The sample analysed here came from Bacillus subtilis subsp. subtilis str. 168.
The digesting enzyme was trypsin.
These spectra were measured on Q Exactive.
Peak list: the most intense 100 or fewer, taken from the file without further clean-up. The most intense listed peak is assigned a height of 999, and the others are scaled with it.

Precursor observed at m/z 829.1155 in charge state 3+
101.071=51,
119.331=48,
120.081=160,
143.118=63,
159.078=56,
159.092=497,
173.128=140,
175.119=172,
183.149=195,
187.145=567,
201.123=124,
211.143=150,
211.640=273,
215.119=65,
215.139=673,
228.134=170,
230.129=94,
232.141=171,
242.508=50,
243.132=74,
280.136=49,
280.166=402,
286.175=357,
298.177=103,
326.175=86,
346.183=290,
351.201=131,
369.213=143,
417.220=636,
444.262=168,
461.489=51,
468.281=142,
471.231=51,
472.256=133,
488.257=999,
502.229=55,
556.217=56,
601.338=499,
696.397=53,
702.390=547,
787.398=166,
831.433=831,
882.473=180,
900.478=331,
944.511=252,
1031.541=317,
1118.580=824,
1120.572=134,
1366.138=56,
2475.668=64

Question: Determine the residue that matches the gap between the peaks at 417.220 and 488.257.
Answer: Peak-to-peak difference 71.037; matches alanine (A), residue mass 71.037.

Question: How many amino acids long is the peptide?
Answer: Length: 24 residues.

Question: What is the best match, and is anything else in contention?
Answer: TLAWSLDIPISAVSSLETLAANGR (prob. 0.99)

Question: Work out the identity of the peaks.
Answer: 159.092: Imm-W, 173.128: int SL-CO, 175.119: y1, 183.149: int IP-CO, 187.145: a2, 201.123: int SL, 211.143: int IP, 215.139: b2, 232.141: y2, 243.132: int LE, 280.166: int PIS-H2O, 286.175: b3, 298.177: int PIS, 346.183: y3, 369.213: int PISA, 417.220: y4, 444.262: a4, 468.281: int PISAV, 471.231: y5-NH3, 472.256: b4, 488.257: y5, 502.229: int WSLD, 601.338: y6, 702.390: y7, 787.398: b7, 831.433: y8, 882.473: b8-H2O, 900.478: b8, 944.511: y9, 1031.541: y10, 1118.580: y11

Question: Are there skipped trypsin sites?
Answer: No missed sites.

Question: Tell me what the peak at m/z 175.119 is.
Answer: That's y1 at m/z 175.119, in other words the last residue (R), charge 1+.

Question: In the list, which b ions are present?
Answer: b2, b3, b4, b7 and b8.